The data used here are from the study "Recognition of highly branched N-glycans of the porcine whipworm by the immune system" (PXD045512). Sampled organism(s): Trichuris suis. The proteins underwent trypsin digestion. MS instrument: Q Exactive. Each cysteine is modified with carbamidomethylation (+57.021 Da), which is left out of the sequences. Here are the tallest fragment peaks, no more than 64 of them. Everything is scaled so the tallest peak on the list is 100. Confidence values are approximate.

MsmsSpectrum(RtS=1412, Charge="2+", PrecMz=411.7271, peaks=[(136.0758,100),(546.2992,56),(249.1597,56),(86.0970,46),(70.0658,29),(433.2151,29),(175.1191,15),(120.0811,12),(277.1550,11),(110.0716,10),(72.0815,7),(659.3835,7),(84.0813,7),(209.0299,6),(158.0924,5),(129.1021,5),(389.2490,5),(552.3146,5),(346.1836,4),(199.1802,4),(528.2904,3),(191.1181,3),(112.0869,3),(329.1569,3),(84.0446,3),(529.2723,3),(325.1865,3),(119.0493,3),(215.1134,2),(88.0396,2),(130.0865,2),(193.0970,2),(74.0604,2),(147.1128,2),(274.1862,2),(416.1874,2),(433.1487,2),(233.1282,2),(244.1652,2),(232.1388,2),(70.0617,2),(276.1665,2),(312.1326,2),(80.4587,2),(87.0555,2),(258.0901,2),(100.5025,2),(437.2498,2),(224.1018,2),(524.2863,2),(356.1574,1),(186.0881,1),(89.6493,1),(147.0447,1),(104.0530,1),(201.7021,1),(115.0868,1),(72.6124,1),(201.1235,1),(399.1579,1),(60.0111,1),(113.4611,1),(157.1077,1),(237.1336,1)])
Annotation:
m/z 175.1191: y(1)
m/z 232.1388: y(2)
m/z 346.1836: y(3)
m/z 433.2151: y(4)
m/z 546.2992: y(5)
m/z 659.3835: y(6)
m/z 277.1550: b(2)
m/z 157.1077: y(1)-H2O
m/z 158.0924: y(1)-NH3
m/z 215.1134: y(2)-NH3
m/z 329.1569: y(3)-NH3
m/z 416.1874: y(4)-NH3
m/z 528.2904: y(5)-H2O
m/z 529.2723: y(5)-NH3
m/z 249.1597: a(2)
m/z 201.1235: internal LS
m/z 86.0970: imm. L/I
m/z 87.0555: imm. N
m/z 112.0869: imm. R-NH3
m/z 136.0758: imm. Y
Top hit: YLLSNGR
Probability: 0.99
Elemental formula: C36H59N11O11
Calculated mass: 821.4396 Da
Precursor mass error: +0.1 ppm
Matched intensity: 70%
Measured neutral mass: 821.440 Da
Residues the ladder does not order: none